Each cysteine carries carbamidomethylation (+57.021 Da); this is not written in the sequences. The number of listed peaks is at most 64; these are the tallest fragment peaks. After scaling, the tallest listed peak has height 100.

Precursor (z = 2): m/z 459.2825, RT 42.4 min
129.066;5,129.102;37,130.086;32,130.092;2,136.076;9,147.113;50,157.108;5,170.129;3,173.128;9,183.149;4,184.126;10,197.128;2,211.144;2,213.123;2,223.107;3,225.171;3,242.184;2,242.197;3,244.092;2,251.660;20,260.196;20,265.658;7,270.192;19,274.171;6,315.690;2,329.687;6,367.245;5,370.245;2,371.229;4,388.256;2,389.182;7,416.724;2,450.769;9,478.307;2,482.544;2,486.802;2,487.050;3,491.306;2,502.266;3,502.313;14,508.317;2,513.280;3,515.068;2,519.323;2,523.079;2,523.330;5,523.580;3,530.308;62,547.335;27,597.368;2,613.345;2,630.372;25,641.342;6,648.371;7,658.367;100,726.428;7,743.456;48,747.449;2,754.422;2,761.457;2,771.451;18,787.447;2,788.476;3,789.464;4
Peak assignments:
y1 +K 147.113
y2 +I 260.196
y3 +Q 388.256
y5 +PY 648.371
y6 +L 761.457
b2 +RL 270.192
b3 +P 367.245
b4 +Y 530.308
b4++ 265.658
b5 +Q 658.367
b5++ 329.687
b6 +I 771.451
y1-H2O 129.102
y1-NH3 130.086
y2-H2O 242.184
y3-H2O 370.245
y3-NH3 371.229
b4-NH3 513.280
b5-NH3 641.342
b6-NH3 754.422
a2 242.197
a4 502.313
a5 630.372
a6 743.456
p-NH3++ 450.769
int LP-CO 183.149
int LP 211.144
int PYQ 389.182
int LPYQ 502.266
imm(Y) 136.076
ID: RLPYQIK
Probability correct: 0.99
Also possible: none in contention
PTMs: none; Calculated monoisotopic mass: 916.5494 Da; Precursor error: +1.1 ppm; Intensity explained: 77%; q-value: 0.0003; Peptide ends: one end was not made by the enzyme; Order not fixed by the main ion series: none

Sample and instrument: Cleavage enzyme: trypsin. Spectra were recorded on Orbitrap Exploris 480 using HCD fragmentation.